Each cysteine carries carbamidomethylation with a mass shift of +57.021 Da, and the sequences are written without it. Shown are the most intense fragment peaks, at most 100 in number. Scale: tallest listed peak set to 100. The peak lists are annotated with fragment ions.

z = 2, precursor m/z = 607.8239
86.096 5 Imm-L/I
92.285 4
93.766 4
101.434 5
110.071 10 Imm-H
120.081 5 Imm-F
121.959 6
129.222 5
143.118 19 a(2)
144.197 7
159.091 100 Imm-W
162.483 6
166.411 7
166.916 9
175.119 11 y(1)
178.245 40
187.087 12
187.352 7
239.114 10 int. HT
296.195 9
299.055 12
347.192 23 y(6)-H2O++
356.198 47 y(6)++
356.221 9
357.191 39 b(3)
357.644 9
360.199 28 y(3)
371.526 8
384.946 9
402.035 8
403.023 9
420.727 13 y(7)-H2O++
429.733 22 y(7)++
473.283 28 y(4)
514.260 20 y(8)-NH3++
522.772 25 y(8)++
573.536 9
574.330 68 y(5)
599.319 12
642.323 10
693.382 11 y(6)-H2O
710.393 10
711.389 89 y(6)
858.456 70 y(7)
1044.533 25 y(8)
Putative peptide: GLWFHTIGQR
Posterior probability: 0.99
Modified residues: none | Monoisotopic mass: 1213.6356 Da | Intensity explained: 75% | Measured neutral mass: 1213.633 Da

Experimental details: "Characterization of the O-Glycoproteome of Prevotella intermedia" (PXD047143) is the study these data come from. Organism of origin: Prevotella intermedia ATCC 25611 = DSM 20706. The sample: strain: ATCC 25611. The protease used was trypsin. Measurements were performed with Orbitrap Fusion Lumos as the instrument.